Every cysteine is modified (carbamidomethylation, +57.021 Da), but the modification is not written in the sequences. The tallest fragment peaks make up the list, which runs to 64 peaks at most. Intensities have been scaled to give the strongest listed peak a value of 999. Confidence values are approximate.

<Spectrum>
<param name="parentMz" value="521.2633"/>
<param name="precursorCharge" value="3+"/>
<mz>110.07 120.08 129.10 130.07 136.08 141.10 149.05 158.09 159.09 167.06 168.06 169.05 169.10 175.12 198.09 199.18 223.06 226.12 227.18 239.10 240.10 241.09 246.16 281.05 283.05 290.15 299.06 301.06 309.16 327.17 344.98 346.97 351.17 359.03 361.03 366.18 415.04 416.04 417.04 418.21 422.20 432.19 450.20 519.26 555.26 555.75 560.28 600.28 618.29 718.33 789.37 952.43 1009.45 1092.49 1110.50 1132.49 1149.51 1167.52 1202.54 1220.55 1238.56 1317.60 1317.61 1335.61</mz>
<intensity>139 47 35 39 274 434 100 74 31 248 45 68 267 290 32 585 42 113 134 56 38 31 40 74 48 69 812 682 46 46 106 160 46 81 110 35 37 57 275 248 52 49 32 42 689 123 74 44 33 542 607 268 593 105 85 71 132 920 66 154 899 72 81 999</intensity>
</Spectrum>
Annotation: 175.12 = y1, 290.15 = y2, 418.21 = y3, 555.26 = y4, 718.33 = y5, 789.37 = y6, 952.43 = y7, 1009.45 = y8, 1110.50 = y9, 555.75 = y9^2, 1167.52 = y10, 1238.56 = y11, 1335.61 = y12, 227.18 = b2, 158.09 = y1-17, 1092.49 = y9-18, 1149.51 = y10-18, 1220.55 = y11-18, 1317.60 = y12-18, 199.18 = a2, 141.10 = internal PA-28, 169.10 = internal PA, 226.12 = internal PAG, 327.17 = internal PAGT, 110.07 = imm(H), 136.08 = imm(Y)
Putative IDs: {"LIPAGTGYAYHQDR": "99%"}
Precursor mass error: -0.3 ppm
Bonds covered: 12 of 13
Protein match: DNA-directed RNA polymerase subunit beta' (rpoC, A0A7H8UAG5)
Observed mass: 1560.768 Da

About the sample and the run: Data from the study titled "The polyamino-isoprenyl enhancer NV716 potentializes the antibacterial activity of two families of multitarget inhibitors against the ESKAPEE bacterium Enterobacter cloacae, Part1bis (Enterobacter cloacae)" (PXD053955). Organism of origin: Enterobacter cloacae. Conditions of this sample: strain: ATCC 23355; material: cell lysate; extract: streptavidin enrichment of click-labelled proteins. Proteins were subjected to digestion with trypsin. The instrument used was Q Exactive Plus. Fragments with a clear isotope pattern were recalculated as singly charged ions.